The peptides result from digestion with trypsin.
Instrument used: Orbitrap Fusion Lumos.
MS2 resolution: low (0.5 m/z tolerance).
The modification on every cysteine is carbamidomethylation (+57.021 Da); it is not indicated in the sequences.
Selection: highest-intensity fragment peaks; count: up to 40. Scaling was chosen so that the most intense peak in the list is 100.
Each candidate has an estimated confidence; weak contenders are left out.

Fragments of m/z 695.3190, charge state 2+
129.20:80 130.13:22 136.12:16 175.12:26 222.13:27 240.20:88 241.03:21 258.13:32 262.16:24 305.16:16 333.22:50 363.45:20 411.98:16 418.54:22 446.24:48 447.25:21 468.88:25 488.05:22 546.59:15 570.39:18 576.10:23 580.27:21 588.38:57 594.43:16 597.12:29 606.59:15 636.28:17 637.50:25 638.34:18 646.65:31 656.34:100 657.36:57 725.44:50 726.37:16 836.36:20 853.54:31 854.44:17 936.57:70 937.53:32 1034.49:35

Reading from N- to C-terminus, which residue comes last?
The residue is arginine (R).

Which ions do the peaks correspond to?
175.12 = y1 +R | 262.16 = y2 +S | 333.22 = y3 +A | 446.24 = y4 +L | 656.34 = y6 +PI | 258.13 = b2 +EK | 725.44 = y7-H3PO4 | 363.45 = y7-H3PO4++ | 853.54 = y8-H3PO4 | 1034.49 = y9-H3PO4 | 240.20 = b2-H2O | 636.28 = b5-H3PO4 | 646.65 = p-H3PO4++ | 657.36 = y6 13C | 726.37 = y7-H3PO4 13C | 854.44 = y8-H3PO4 13C

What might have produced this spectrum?
EKT(+79.97)QS(+79.97)PILASR (prob. 99%)

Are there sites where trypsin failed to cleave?
1, C-terminal to K2.

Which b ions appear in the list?
b2.

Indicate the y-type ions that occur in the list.
y1, y2, y3, y4 and y6.

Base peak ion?
Peak m/z 656.34 -> y6: the last 6 residues (PILASR), charge 1+.